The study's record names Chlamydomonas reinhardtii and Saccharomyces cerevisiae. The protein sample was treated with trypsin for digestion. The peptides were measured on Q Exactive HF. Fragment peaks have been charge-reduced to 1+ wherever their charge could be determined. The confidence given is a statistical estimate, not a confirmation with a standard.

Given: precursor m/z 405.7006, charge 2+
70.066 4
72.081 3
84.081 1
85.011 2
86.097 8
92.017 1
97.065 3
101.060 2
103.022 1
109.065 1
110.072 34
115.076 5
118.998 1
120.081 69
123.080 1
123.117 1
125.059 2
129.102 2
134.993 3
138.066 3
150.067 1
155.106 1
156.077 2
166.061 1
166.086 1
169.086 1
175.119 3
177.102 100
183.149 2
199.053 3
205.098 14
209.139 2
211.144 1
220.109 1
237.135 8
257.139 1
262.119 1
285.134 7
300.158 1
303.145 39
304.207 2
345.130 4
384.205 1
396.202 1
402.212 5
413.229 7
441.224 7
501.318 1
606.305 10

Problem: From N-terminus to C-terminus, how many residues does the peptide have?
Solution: Length: 7 residues.

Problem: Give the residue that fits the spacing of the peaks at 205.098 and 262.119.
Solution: The separation is 57.021, consistent with glycine (G) at residue mass 57.021.

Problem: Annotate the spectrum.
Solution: 166.086 (y1) | 303.145 (y2) | 402.212 (y3) | 606.305 (y5) | 205.098 (b2) | 262.119 (b3) | 285.134 (y2-H2O) | 384.205 (y3-H2O) | 177.102 (a2) | 209.139 (internal-VH-CO) | 237.135 (internal-VH) | 441.224 (internal-GFVH) | 72.081 (immonium V) | 110.072 (immonium H) | 120.081 (immonium F)

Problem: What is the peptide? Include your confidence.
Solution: GFGFVHF (fairly confident, 95%)

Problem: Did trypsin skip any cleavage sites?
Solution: It has none.

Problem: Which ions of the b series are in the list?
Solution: b2 and b3.

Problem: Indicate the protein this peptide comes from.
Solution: Polyadenylate-binding protein, cytoplasmic and nuclear (PAB1, P04147, Saccharomyces cerevisiae), residues 167 to 173.